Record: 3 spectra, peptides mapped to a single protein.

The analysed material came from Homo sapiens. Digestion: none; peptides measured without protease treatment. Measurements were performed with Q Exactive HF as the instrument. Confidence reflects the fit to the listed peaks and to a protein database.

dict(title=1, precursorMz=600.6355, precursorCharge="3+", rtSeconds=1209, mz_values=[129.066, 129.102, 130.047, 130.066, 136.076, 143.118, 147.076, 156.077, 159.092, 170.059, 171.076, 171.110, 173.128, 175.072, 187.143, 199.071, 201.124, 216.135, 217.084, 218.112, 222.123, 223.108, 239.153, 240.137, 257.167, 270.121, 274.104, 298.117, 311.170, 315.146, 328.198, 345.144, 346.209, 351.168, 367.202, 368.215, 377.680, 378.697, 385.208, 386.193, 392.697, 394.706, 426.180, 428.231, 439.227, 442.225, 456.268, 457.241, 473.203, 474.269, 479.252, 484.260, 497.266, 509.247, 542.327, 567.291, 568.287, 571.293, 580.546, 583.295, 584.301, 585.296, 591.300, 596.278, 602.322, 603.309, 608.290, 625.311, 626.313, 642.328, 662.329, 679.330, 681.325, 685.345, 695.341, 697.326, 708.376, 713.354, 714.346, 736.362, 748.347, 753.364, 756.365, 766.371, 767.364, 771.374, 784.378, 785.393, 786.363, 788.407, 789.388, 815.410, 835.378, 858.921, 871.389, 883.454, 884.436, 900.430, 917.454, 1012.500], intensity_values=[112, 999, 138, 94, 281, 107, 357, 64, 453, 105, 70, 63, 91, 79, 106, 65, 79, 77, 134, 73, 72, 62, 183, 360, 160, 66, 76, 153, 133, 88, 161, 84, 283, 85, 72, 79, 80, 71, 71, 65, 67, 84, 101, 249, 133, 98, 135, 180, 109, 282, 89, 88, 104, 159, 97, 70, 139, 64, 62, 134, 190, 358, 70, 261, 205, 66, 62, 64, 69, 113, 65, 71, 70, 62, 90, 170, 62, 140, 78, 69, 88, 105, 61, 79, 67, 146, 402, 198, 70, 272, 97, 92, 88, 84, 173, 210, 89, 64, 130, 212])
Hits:
* (pyro)-QKKESEAVEWQQKAQ | 99%
Identified fragments: y1 +Q = 147.08 | y2 +A = 218.11 | y3 +K = 346.21 | y4 +Q = 474.27 | y5 +Q = 602.32 | y6 +W = 788.41 | y6²⁺ = 394.71 | y7 +E = 917.45 | b2 +(pyro)-QK = 240.14 | b4 +KE = 497.27 | b5 +S = 584.30 | b6 +E = 713.35 | b7 +A = 784.38 | b7²⁺ = 392.70 | b8 +V = 883.45 | b8²⁺ = 442.23 | b9 +E = 1012.50 | y1-H2O = 129.07 | y3-H2O = 328.20 | y4-NH3 = 457.24 | y5-NH3 = 585.30 | y6-NH3 = 771.37 | y6-NH3²⁺ = 386.19 | y7-NH3 = 900.43 | b2-H2O = 222.12 | b2-NH3 = 223.11 | b6-H2O = 695.34 | b7-H2O = 766.37 | b7-NH3 = 767.36 | imm W = 159.09

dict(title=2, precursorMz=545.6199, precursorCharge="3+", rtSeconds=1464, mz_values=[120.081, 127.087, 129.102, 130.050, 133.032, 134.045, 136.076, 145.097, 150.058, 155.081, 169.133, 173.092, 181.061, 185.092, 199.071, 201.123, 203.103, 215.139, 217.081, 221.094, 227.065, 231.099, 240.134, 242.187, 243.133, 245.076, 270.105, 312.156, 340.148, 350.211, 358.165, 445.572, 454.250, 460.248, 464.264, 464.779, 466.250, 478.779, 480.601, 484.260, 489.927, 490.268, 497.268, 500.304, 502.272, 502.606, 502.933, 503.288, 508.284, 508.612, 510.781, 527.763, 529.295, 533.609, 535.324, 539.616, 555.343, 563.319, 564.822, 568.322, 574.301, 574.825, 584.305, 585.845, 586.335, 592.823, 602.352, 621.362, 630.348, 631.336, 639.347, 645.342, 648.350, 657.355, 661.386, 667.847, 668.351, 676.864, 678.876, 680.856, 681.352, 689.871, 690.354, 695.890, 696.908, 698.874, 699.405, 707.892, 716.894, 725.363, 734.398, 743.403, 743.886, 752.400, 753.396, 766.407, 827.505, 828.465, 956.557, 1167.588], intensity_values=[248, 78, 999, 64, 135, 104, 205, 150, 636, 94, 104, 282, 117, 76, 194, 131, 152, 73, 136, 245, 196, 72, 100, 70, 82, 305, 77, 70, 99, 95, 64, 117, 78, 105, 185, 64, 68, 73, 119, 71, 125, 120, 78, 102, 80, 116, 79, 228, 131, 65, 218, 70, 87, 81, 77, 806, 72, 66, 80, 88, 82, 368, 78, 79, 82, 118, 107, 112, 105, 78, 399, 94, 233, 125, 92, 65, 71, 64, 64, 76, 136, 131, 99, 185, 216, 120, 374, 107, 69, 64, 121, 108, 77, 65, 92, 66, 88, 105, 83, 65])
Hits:
* EDLEKTRAELKTAM | 99%
Identified fragments: y1 +M = 150.06 | y2 +A = 221.09 | y5 +LKT = 563.32 | y8²⁺ +RAE = 460.25 | y9²⁺ +T = 510.78 | y10²⁺ +K = 574.83 | y11²⁺ +E = 639.35 | y12²⁺ +L = 695.89 | y12³⁺ = 464.26 | y13²⁺ +D = 753.40 | y13³⁺ = 502.61 | b2 +ED = 245.08 | b3 +L = 358.17 | b11²⁺ = 657.36 | b12²⁺ +T = 707.89 | b13²⁺ +A = 743.40 | y9-NH3²⁺ = 502.27 | y11-H2O²⁺ = 630.35 | b2-H2O = 227.07 | b3-H2O = 340.15 | b9-H2O²⁺ = 527.76 | b10-H2O = 1167.59 | b10-H2O²⁺ = 584.31 | b11-H2O²⁺ = 648.35 | b12-H2O²⁺ = 698.87 | b13-H2O²⁺ = 734.40 | a2 = 217.08 | p-H2O³⁺ = 539.62

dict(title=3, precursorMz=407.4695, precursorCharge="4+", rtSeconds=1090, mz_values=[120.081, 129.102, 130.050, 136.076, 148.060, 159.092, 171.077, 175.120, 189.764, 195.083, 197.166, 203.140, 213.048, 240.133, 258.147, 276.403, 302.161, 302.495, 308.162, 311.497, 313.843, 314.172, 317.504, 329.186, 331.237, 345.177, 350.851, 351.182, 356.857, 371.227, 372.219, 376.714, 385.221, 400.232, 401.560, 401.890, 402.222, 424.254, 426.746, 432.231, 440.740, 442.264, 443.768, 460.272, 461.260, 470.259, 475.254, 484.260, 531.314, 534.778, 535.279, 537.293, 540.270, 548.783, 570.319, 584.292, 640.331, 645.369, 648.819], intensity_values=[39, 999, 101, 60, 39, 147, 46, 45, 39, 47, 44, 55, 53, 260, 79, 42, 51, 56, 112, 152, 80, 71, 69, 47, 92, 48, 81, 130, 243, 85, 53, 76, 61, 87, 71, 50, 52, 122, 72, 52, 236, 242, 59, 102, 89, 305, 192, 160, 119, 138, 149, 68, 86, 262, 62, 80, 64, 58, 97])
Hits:
* (pyro)-QERKRAQSEAEKLA | 99%
Identified fragments: y2 +LA = 203.14 | y3 +K = 331.24 | y4 +E = 460.27 | y5 +A = 531.31 | b6²⁺ = 376.71 | b7²⁺ +Q = 440.74 | b8²⁺ +S = 484.26 | b9²⁺ +E = 548.78 | b10²⁺ +A = 584.29 | b11²⁺ +E = 648.82 | y4-H2O = 442.26 | b7-NH3²⁺ = 432.23 | b8-H2O²⁺ = 475.25 | b9-NH3²⁺ = 540.27 | internal AEK = 329.19

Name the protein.
Moesin (MSN, P26038).

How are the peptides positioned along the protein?
QERKRAQSEAEKLA (377-390), QKKESEAVEWQQKAQ (436-450), EDLEKTRAELKTAM (454-467).

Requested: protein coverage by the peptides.
Of the 577 residues in the protein, the peptides cover 43, or 7%.